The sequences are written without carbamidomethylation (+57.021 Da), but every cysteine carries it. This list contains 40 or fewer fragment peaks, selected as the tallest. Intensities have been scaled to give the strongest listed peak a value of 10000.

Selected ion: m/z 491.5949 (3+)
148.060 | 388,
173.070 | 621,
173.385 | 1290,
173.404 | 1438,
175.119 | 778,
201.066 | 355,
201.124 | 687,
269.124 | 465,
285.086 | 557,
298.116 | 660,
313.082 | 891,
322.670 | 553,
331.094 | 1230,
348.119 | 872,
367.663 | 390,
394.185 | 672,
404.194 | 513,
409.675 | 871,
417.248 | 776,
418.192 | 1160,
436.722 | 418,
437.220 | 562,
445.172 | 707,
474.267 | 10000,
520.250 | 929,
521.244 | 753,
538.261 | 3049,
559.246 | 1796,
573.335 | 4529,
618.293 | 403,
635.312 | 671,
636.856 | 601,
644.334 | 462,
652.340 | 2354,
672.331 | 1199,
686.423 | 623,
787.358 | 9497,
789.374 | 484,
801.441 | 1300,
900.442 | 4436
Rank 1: ERDTGIDLVGIER
Match confidence: 99%
Theoretical neutral mass: 1471.7631 Da
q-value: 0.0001
Observed mass: 1471.763 Da
Residues the ladder does not order: E1-G5, I11-E12
Peaks accounted for: 175.119 [y1], 269.124 [b2-NH3], 394.185 [b7 2+], 417.248 [y3], 474.267 [y4], 559.246 [b5], 573.335 [y5], 644.334 [a6], 672.331 [b6], 686.423 [y6], 787.358 [b7], 801.441 [y7], 900.442 [b8]

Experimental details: Taxonomy: Ferrimicrobium acidiphilum DSM 19497. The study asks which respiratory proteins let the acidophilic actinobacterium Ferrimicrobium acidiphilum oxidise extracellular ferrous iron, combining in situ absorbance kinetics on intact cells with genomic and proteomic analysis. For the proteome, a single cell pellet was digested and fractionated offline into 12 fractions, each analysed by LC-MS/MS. Sample conditions: run type: fraction series; strain: DSM 19497; material: cells; fraction: basic reverse phase fraction 05. Digestion enzyme: trypsin. How were the spectra acquired? On Orbitrap Fusion, using HCD.